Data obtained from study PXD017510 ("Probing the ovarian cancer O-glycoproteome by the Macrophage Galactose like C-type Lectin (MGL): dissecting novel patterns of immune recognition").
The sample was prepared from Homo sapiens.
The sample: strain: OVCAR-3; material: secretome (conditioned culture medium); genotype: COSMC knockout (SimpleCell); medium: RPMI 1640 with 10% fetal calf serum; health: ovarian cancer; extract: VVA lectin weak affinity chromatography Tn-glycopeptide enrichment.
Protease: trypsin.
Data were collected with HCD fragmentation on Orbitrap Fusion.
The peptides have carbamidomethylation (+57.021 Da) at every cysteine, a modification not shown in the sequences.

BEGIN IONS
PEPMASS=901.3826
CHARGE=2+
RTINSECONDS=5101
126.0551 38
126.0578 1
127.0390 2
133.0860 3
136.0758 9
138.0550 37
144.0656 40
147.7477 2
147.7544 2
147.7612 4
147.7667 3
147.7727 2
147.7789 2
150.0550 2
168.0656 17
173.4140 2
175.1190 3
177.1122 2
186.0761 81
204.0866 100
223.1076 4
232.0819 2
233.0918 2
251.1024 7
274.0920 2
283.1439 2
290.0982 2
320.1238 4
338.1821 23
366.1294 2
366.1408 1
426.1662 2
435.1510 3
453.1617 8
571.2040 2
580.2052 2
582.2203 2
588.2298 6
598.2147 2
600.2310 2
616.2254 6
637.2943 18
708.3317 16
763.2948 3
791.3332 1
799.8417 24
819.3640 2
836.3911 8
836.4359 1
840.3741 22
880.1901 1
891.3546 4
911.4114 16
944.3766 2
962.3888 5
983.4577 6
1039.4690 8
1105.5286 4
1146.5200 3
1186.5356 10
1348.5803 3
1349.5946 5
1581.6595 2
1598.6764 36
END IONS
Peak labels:
* 136.0758 = immonium Y
* 175.1190 = y1
* 223.1076 = a2
* 233.0918 = b2-H2O
* 251.1024 = b2
* 290.0982 = int SSD
* 320.1238 = b3-H2O
* 338.1821 = y2
* 366.1294 = int SDY
* 426.1662 = int DYF
* 435.1510 = b4-H2O
* 453.1617 = b4
* 588.2298 = a5
* 598.2147 = b5-H2O
* 616.2254 = b5
* 763.2948 = b6
* 840.3741 = y5
* 891.3546 = b7
* 911.4114 = y6
* 944.3766 = b8-H2O
* 962.3888 = b8
* 1039.4690 = y7
* 1186.5356 = y8
* 1349.5946 = y9
Match: YSSDYFQAPS[+203.0794]DYR
Probability correct: 0.85
Competing matches: n/a
Calculated mass: 1800.7479 Da | Intensity explained: 25% | Cleavages seen: 8 of 12 | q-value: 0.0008 | Protein match: Galectin-3-binding protein (LGALS3BP, Q08380) | Residues: 442-454 | Taxon: Homo sapiens